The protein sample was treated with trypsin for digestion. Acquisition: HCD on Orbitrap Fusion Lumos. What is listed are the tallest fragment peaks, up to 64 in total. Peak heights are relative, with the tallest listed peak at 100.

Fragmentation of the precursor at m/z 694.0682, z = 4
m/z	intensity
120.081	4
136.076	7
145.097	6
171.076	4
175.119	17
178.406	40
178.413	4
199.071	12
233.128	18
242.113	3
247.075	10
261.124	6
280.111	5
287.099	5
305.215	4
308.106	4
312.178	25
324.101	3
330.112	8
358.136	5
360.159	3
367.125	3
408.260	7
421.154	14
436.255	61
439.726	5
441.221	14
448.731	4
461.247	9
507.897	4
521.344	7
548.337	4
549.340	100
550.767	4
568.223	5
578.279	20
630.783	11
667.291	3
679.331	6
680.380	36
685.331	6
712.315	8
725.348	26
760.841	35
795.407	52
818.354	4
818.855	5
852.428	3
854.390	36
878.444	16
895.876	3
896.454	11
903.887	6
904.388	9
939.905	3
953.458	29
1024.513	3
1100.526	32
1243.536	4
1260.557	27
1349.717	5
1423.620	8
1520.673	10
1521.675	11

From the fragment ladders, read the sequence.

The precursor at m/z 694.0682, charge 4+, has a neutral mass of 2772.244 Da.

The y series is read from the C-terminus and starts from water plus a proton (19.018):
y1 175.119: +156.101 = R
y2 312.178: +137.059 = H
y3 441.221: +129.043 = E
y4 578.279: +137.058 = H
y5 725.348: +147.069 = F
y6 854.390: +129.042 = E
y7 953.458: +99.068 = V
y8 1100.526: +147.068 = F
y9 1260.557: +160.031 = C(+57.02)
y10 1423.620: +163.063 = Y
y11 1520.673: +97.053 = P
From the final y ion to the whole peptide (MH+): 1252.58 = residues left unassigned

b series from the N-terminal end, starting value H+ (1.007):
b1 436.255: +435.248 = M with the terminal +304.21
b2 549.340: +113.085 = L/I
b3 680.380: +131.040 = M
b4 795.407: +115.027 = D
b5 896.454: +101.047 = T
b? 1024.513: +128.059 = perhaps Q, or A + G (order unknown)

Between the cleavages of b 1024.513 and y 1520.673, by the precursor mass: 229.07 = perhaps D + N (order unknown)

Result: [TMTpro]-MLMDT(128.059 Da)(229.07 Da)PYC[Carbamidomethyl]FVEFHEHR, incomplete where a mass is shown. Read L as L or I.

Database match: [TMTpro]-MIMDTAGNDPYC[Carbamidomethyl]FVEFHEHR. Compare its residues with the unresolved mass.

128.059 Da is AG, whose residues add up to 128.059.
229.07 Da is ND, whose residues add up to 229.070.
Its calculated mass is 2772.242 Da, and the precursor gives 2772.244.

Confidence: confident, 99%
Ion assignments:
175.119 y1
312.178 y2
441.221 y3
578.279 y4
725.348 y5
854.390 y6
953.458 y7
1100.526 y8
550.767 y8++
1260.557 y9
630.783 y9++
1423.620 y10
712.315 y10++
1520.673 y11
760.841 y11++
818.354 y12++
903.887 y14++
436.255 b1
549.340 b2
680.380 b3
795.407 b4
896.454 b5
1024.513 b7
1243.536 y9-NH3
878.444 b5-H2O
408.260 a1
521.344 a2
233.128 internal-PY-CO
247.075 internal-MD
261.124 internal-PY
280.111 internal-C[Carbamidomethyl]F-CO
287.099 internal-GND
308.106 internal-C[Carbamidomethyl]F
324.101 internal-YC[Carbamidomethyl]
358.136 internal-AGND
360.159 internal-IMD
421.154 internal-PYC[Carbamidomethyl]
568.223 internal-PYC[Carbamidomethyl]F
667.291 internal-PYC[Carbamidomethyl]FV
120.081 F immonium
136.076 Y immonium
305.215 intact tag
818.855 y12++ iso1
904.388 y14++ iso1
1521.675 y11 iso1